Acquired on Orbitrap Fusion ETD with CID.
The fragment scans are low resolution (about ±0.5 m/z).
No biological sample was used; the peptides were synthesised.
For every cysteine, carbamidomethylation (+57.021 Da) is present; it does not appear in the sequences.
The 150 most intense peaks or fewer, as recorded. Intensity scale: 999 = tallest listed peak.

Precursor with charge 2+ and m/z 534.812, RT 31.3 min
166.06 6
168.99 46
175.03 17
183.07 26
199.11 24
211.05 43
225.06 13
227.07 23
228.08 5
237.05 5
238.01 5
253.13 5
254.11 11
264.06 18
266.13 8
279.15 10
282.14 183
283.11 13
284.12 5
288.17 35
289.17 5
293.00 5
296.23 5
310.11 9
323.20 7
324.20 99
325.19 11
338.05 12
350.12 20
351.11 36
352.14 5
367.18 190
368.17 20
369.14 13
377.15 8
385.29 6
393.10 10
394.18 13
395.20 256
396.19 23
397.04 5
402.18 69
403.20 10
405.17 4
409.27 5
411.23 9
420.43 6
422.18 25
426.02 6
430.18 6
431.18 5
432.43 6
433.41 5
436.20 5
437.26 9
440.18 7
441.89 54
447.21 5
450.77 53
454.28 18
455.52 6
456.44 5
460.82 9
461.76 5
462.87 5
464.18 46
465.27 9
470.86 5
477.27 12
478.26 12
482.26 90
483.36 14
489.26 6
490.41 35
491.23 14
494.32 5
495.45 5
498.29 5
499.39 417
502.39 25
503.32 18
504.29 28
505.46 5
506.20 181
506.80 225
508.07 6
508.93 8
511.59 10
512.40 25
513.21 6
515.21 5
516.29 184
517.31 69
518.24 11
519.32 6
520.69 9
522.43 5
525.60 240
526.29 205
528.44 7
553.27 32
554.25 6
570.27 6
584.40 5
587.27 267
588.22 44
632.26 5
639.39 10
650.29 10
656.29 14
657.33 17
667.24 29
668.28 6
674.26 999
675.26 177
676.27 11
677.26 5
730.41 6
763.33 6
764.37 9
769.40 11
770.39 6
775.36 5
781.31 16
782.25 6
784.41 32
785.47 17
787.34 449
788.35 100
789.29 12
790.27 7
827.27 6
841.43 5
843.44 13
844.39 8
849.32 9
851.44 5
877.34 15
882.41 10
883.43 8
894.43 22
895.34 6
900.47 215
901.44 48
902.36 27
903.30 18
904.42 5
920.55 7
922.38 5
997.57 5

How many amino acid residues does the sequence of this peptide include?
Number of residues: 10.

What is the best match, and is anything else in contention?
- APLLSANNLR - confident, 99%

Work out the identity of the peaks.
674.26 y6, 787.34 y7, 499.39 y9^2, 587.27 y5, 395.20 b4, 525.60 precursor-H2O^2, 900.47 y8, 367.18 a4, 516.29 y4, 282.14 b3, 675.26 y6 isotope, 788.35 y7 isotope, 482.26 b5, 517.31 y4 isotope, 402.18 y3, 450.77 y8^2, 901.44 y8 isotope, 464.18 b5-H2O, 168.99 b2, 588.22 y5 isotope, 288.17 y2, 553.27 b6, 667.24 b7, 396.19 b4 isotope, 894.43 b9, 483.36 b5 isotope, 403.20 y3 isotope, 465.27 b5-H2O isotope, 895.34 b9 isotope, 668.28 b7 isotope, 554.25 b6 isotope

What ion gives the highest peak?
m/z 674.26 is labelled y6, which refers to the last 6 residues (SANNLR), charge 1+.

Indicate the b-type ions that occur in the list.
b2, b3, b4, b5, b6, b7 and b9.

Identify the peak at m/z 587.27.
That peak, m/z 587.27, is y5: the last 5 residues (ANNLR), charge 1+.